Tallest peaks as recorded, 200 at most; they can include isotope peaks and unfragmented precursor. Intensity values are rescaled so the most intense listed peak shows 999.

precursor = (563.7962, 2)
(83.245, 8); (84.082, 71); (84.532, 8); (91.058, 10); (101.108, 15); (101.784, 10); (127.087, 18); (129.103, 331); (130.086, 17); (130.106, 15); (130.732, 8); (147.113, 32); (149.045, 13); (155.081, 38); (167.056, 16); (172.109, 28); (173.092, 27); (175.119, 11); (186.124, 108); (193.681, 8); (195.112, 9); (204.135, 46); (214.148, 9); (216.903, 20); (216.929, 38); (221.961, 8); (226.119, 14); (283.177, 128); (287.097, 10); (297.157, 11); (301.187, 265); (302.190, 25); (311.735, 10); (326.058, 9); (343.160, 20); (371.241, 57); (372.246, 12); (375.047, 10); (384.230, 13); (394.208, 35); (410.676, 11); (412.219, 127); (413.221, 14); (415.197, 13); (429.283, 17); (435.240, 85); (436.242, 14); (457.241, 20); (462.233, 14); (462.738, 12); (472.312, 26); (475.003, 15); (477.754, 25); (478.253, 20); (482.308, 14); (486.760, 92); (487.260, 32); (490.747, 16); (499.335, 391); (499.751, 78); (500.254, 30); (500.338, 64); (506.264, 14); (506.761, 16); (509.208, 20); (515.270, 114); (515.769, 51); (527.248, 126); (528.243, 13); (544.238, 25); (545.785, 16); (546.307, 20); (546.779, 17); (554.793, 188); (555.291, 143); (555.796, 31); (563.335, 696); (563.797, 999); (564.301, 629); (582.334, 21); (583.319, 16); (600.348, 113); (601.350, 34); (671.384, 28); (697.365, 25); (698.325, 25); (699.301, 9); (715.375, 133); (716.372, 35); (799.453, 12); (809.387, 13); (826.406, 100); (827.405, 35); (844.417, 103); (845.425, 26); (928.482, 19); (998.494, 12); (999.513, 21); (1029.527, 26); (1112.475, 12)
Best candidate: PGKEDGNKPGK
Match confidence: near certain, 99%
Next best: -
Modifications: none | Error: +0.0 ppm | Share of listed intensity explained: 68% | Cleavages seen: 9 of 10 | Species: Staphylococcus aureus | Measured neutral mass: 1125.578 Da | Residues the ladder does not order: G6-N7
Identified fragments: 84.082 (imm. K-NH3) | 101.108 (imm. K) | 127.087 (a(2)) | 129.103 (y(1)-H2O) | 130.086 (y(1)-NH3) | 130.106 (y(1)-H2O iso1) | 147.113 (y(1)) | 155.081 (b(2)) | 186.124 (y(2)-H2O) | 204.135 (y(2)) | 283.177 (b(3)) | 287.097 (internal DGN) | 301.187 (y(3)) | 302.190 (y(3) iso1) | 394.208 (b(4)-H2O) | 412.219 (b(4)) | 413.221 (b(4) iso1) | 415.197 (internal DGNK) | 429.283 (y(4)) | 462.233 (b(9)(2+)) | 462.738 (b(9)(2+) iso1) | 477.754 (y(9)-H2O(2+)) | 478.253 (y(9)-H2O(2+) iso1) | 486.760 (y(9)(2+)) | 487.260 (y(9)(2+) iso1) | 490.747 (b(10)(2+)) | 506.264 (y(10)-H2O(2+)) | 506.761 (y(10)-NH3(2+)) | 515.270 (y(10)(2+)) | 515.769 (y(10)(2+) iso1) | 527.248 (b(5)) | 554.793 (parent-H2O(2+)) | 555.291 (parent-H2O(2+) iso1) | 555.796 (parent-H2O(2+) iso2) | 563.797 (parent(2+)) | 564.301 (parent(2+) iso1) | 583.319 (y(6)-NH3) | 600.348 (y(6)) | 601.350 (y(6) iso1) | 697.365 (y(7)-H2O) | 715.375 (y(7)) | 716.372 (y(7) iso1) | 809.387 (b(8)-NH3) | 826.406 (b(8)) | 827.405 (b(8) iso1) | 844.417 (y(8)) | 845.425 (y(8) iso1) | 1029.527 (y(10))

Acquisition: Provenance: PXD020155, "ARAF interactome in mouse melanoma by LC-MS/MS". The sample is from Mus musculus. Sample conditions: strain: NRAS-mutated mouse melanoma cells; material: cultured melanoma cells; medium: HAM F-12 with 10% fetal bovine serum; extract: anti-ARAF immunoprecipitation, on-bead tryptic digest. For digestion, trypsin was used. Fragment spectra were generated by HCD and measured on Q Exactive HF-X.